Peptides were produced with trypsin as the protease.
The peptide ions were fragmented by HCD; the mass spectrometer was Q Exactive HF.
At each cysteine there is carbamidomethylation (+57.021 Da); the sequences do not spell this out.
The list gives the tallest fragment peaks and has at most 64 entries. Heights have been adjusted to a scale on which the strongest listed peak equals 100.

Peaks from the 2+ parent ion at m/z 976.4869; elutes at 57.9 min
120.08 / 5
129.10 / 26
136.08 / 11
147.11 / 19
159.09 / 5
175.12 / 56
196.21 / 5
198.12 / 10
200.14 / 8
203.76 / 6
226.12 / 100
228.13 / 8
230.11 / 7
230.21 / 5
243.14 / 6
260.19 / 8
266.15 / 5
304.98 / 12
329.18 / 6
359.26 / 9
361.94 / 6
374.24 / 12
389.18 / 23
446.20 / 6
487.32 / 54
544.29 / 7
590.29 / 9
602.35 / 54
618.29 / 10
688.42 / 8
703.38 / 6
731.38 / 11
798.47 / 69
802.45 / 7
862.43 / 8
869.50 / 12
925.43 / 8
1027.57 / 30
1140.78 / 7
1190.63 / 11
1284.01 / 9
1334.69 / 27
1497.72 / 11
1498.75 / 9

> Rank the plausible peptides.
* TGAPQYGSYGTAPVN(+0.98)LNIK (very high)

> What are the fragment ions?
int(PQ) at 226.12, y7 at 798.47, y5 at 602.35, y4 at 487.32, y10 at 1027.57, y13 at 1334.69, y1-H2O at 129.10, int(PQY) at 389.18, y1 at 147.11, y8 at 869.50, y3 at 374.24, imm Y at 136.08, y11 at 1190.63, b6 at 618.29, int(PQ-CO) at 198.12, a6 at 590.29, int(LN) at 228.13, y2 at 260.19, int(LN-CO) at 200.14, b3 at 230.11, int(PQYG) at 446.20